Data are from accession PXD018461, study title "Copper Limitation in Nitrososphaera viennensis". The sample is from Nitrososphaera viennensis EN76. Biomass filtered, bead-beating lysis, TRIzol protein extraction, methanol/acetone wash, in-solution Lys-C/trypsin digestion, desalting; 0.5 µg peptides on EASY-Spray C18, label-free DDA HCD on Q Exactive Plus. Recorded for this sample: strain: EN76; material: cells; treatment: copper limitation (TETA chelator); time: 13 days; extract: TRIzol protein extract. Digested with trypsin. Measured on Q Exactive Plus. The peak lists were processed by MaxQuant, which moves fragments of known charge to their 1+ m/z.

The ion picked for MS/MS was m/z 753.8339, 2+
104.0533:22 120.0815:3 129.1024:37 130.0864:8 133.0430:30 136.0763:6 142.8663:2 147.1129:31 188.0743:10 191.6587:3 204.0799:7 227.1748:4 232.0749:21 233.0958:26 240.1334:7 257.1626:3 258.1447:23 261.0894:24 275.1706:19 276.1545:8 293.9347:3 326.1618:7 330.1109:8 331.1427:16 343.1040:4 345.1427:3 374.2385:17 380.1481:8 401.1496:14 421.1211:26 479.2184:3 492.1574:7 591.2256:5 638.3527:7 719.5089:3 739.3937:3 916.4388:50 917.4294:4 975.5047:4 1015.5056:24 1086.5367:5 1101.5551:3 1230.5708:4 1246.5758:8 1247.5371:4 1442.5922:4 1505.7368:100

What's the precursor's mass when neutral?
Computed: 1505.653 Da. Method: (m/z − 1.00728) × 2.

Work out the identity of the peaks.
147.1129 = y1+, 275.1706 = y2+, 374.2385 = y3+, 638.3527 = y5+, 916.4388 = y7+, 1015.5056 = y8+, 1086.5367 = y9+, 1246.5758 = y10+, 261.0894 = b2+, 421.1211 = b3+, 492.1574 = b4+, 591.2256 = b5+, 129.1024 = y1-H2O+, 130.0864 = y1-NH3+, 257.1626 = y2-H2O+, 258.1447 = y2-NH3+, 233.0958 = a2+, 204.0799 = internal-C(cam)A-CO, 232.0749 = internal-C(cam)A, 331.1427 = internal-C(cam)AV, 104.0533 = imm M, 133.0430 = imm C(cam), 136.0763 = imm Y

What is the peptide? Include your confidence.
MEC(cam)AVYDTYVQK 99%

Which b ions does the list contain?
b2, b3, b4 and b5.